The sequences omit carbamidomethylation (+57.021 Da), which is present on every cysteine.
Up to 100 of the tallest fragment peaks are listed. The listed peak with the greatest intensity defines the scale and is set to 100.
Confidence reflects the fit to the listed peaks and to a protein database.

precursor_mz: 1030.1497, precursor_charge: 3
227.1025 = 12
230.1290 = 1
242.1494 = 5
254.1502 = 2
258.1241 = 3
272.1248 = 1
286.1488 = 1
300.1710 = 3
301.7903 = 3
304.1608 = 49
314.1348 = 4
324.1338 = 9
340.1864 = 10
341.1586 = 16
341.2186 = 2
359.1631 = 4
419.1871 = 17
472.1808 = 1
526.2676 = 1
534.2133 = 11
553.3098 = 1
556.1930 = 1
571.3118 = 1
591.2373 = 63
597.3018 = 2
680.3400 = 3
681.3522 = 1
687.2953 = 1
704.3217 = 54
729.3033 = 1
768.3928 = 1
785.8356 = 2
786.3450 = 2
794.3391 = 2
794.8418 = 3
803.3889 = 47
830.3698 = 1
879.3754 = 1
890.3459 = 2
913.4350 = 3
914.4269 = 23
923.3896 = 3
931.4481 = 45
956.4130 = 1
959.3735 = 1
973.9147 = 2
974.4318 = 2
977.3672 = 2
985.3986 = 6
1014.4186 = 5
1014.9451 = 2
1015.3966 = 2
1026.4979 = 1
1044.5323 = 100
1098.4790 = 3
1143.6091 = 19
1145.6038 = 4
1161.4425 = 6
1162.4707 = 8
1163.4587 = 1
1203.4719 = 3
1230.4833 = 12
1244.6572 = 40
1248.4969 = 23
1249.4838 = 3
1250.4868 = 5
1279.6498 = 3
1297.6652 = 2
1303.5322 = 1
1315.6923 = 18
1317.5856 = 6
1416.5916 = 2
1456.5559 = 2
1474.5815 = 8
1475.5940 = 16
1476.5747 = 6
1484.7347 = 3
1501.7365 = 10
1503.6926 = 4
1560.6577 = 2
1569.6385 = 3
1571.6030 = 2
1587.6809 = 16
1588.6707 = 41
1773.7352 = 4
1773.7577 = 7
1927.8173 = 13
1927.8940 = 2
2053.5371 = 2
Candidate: GDVSMGDNHTFSPEIWATVLQVIGDDER (very high, 99%)
Modifications: none
Formula: C133H202N36O47S
Mass error: +0.9 ppm
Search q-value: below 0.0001
From protein: Heme haloperoxidase family profile domain-containing protein (SMACR_05111, A0A8S8ZRH4)
Location: 135-162
Organism: Sordaria macrospora
Measured neutral mass: 3087.427 Da
Ion assignments:
227.1025	internal-PE
230.1290	internal-WA-CO
242.1494	internal-LQ
258.1241	internal-WA
272.1248	b3
286.1488	y2-H2O
300.1710	internal-IW
304.1608	y2
314.1348	internal-SPE
340.1864	internal-PEI
341.2186	internal-VLQ
359.1631	b4
419.1871	y3
472.1808	b5-H2O
526.2676	internal-PEIW
534.2133	y4
591.2373	y5
597.3018	internal-PEIWA
687.2953	y6-NH3
704.3217	y6
785.8356	b15-NH3^2+
794.3391	b15^2+
794.8418	b15^2+ M+1
803.3889	y7
913.4350	y8-H2O
914.4269	y8-NH3
931.4481	y8
1044.5323	y9
1143.6091	y10
1161.4425	b11
1230.4833	b12-H2O
1244.6572	y11
1248.4969	b12
1297.6652	y12-H2O
1315.6923	y12
1456.5559	b14-H2O
1474.5815	b14
1484.7347	y13-NH3
1501.7365	y13
1569.6385	b15-H2O
1587.6809	b15
1773.7577	b16
1927.8173	b18-H2O

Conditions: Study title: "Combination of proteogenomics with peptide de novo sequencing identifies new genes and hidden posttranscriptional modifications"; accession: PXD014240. Sample: Sordaria macrospora. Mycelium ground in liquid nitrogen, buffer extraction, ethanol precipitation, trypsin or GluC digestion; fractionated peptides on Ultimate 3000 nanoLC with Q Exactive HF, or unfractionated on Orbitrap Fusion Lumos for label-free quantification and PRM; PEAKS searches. Recorded for this sample: strain: R19027 (wild type); genotype: wild type; genome: PRJNA391581; material: mycelium; time: 7 days; medium: BMM liquid medium; method: trypsin digestion, pH 8. The proteins had been digested by trypsin.